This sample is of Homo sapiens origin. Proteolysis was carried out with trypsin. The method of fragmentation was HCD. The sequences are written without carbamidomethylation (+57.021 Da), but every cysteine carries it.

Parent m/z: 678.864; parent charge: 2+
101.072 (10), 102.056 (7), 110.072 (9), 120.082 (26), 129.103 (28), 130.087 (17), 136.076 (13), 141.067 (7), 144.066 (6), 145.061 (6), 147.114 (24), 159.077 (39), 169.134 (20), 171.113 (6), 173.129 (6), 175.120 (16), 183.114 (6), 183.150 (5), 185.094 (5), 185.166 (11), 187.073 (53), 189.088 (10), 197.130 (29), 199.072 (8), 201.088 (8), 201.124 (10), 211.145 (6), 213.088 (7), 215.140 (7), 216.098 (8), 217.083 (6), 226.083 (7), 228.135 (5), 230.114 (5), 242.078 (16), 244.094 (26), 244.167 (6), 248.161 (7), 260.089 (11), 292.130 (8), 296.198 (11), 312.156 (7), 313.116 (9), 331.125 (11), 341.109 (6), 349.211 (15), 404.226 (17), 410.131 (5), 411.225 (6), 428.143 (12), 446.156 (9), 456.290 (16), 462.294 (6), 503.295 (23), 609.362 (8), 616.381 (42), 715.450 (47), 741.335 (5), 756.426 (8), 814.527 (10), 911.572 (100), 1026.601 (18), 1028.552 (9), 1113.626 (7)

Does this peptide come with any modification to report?
Yes. Modification(s): deamidation on N1.

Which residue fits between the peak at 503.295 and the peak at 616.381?
A residue mass of 113.084, that of leucine or isoleucine (L/I), matches the observed gap of 113.086.

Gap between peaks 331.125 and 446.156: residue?
The residue matching the gap of 115.031 is aspartate (D), residue mass 115.027.

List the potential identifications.
N(+0.98)AGSDPVVIVSAAR
P(correct): 0.99
Other contenders: none found

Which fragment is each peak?
* 175.120 = y_1
* 404.226 = y_4
* 503.295 = y_5
* 616.381 = y_6
* 715.450 = y_7
* 911.572 = y_9
* 456.290 = y_9 2+
* 1026.601 = y_10
* 1113.626 = y_11
* 187.073 = b_2
* 244.094 = b_3
* 331.125 = b_4
* 446.156 = b_5
* 226.083 = b_3-H2O
* 313.116 = b_4-H2O
* 428.143 = b_5-H2O
* 159.077 = a_2
* 216.098 = a_3
* 145.061 = internal-GS
* 169.134 = internal-PV-CO
* 185.094 = internal-DP-CO
* 197.130 = internal-PV
* 213.088 = internal-DP
* 230.114 = internal-SAA
* 242.078 = internal-GSD-H2O
* 260.089 = internal-GSD
* 296.198 = internal-PVV
* 312.156 = internal-DPV
* 411.225 = internal-DPVV